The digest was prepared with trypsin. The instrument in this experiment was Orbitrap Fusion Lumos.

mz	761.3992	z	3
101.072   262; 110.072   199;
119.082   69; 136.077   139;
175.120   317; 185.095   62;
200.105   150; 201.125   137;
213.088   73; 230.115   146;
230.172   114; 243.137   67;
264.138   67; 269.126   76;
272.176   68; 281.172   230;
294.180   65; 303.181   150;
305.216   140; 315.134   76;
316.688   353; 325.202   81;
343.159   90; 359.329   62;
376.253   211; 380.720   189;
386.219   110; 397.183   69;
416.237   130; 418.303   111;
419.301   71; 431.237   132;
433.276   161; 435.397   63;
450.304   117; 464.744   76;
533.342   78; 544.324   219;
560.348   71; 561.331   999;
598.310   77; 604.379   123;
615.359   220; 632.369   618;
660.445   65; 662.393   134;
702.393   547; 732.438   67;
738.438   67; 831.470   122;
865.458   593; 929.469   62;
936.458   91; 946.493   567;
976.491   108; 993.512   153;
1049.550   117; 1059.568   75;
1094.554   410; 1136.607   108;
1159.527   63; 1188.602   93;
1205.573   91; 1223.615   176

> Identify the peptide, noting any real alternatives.
(tmtpro)-AGQAQADLETQYSALQQR (confidence 99%)

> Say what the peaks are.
[(101.072, "imm. Q"), (136.077, "imm. Y"), (175.120, "y1"), (200.105, "QA internal"), (230.115, "TQ internal"), (303.181, "y2"), (305.216, "cleaved tag"), (376.253, "b1"), (431.237, "y3"), (433.276, "b2"), (533.342, "a3"), (544.324, "y4"), (561.331, "b3"), (604.379, "a4"), (615.359, "y5"), (632.369, "b4"), (702.393, "y6"), (831.470, "b6"), (865.458, "y7"), (929.469, "b7-NH3"), (946.493, "b7"), (976.491, "y8-NH3"), (993.512, "y8"), (1059.568, "b8"), (1094.554, "y9"), (1188.602, "b9"), (1205.573, "y10-H2O"), (1223.615, "y10")]

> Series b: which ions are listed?
b1, b2, b3, b4, b6, b7, b8 and b9.

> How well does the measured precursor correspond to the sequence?
That is an error of +5.9 ppm, since the calculated m/z is 761.3947.

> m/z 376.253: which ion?
m/z 376.253 is due to b1, that is, the first residue (A), charge 1+.